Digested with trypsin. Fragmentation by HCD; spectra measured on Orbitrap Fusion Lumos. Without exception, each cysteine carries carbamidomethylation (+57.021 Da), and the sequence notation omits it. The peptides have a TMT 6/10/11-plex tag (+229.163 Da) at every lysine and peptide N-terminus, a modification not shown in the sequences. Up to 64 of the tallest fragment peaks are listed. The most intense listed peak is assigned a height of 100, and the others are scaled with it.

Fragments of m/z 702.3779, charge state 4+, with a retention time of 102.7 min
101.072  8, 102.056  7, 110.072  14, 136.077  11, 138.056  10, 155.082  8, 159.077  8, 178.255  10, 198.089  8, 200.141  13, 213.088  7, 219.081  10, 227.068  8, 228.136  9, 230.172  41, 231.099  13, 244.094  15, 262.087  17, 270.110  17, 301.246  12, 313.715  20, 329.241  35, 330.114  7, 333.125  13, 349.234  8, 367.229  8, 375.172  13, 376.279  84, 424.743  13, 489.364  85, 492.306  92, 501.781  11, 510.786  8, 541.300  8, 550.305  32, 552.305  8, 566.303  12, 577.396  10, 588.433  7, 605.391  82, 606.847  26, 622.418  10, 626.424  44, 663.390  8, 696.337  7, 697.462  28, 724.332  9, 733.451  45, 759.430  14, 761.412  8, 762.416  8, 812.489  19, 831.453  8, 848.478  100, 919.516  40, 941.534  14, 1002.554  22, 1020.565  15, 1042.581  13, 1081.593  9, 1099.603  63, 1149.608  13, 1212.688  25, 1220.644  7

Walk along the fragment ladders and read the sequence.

At charge 4+, a precursor m/z of 702.3779 gives a neutral mass of 2805.482 Da.

The y ions, taken from the C-terminus, build up from water plus a proton (19.018):
y1 376.279: +357.261 = K(+229.16)
y2 489.364: +113.085 = L/I
y3 626.424: +137.060 = H
y4 697.462: +71.038 = A
y5 812.489: +115.027 = D
y6 941.534: +129.045 = E
y7 1042.581: +101.047 = T
y8 1099.603: +57.022 = G
y9 1212.688: +113.085 = L/I
Step from the last y ion to MH+: 1593.80 = a stretch of undetermined residues

b ions read from the N-terminal end; the starting point is a proton (1.007):
b1 329.241: +328.234 = V with the terminal +229.16
b2 492.306: +163.065 = Y
b3 605.391: +113.085 = L/I
b4 733.451: +128.060 = Q
b5 848.478: +115.027 = D
b6 919.516: +71.038 = A
b7 1020.565: +101.049 = T
b8 1149.608: +129.043 = E
b9 1220.644: +71.036 = A

b 1220.644 plus y 1212.688 differs from the neutral mass plus two protons by 374.17 = a stretch of undetermined residues

So far the sequence reads VYLQDATEA[374.17 Da]LGTEDAHLK, with masses in place of the unread parts. I and L are not distinguished.

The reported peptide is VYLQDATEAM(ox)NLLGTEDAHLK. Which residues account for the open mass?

Gap 374.17 -> M(ox)NL (374.162)
The peptide's calculated mass is 2805.462 Da.

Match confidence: very high
Labelled peaks: {"101.07": "imm. Q", "102.06": "imm. E", "110.07": "imm. H", "136.08": "imm. Y", "159.08": "int GT", "200.14": "int NL-CO", "213.09": "int TE-H2O", "219.08": "int AM(ox)", "228.14": "int NL", "230.17": "intact tag", "231.10": "int TE", "244.09": "int QD", "262.09": "int M(ox)N", "301.25": "a1", "313.72": "y3^2", "329.24": "b1", "333.13": "int AM(ox)N", "349.23": "y4^2", "375.17": "int M(ox)NL", "376.28": "y1", "489.36": "y2", "492.31": "b2", "541.30": "y8-H2O^2", "550.31": "y8^2", "577.40": "a3", "605.39": "b3", "606.85": "y9^2", "626.42": "y3", "663.39": "y10^2", "697.46": "y4", "733.45": "b4", "812.49": "y5", "831.45": "b5-NH3", "848.48": "b5", "919.52": "b6", "941.53": "y6", "1002.55": "b7-H2O", "1020.57": "b7", "1042.58": "y7", "1081.59": "y8-H2O", "1099.60": "y8", "1149.61": "b8", "1212.69": "y9", "1220.64": "b9"}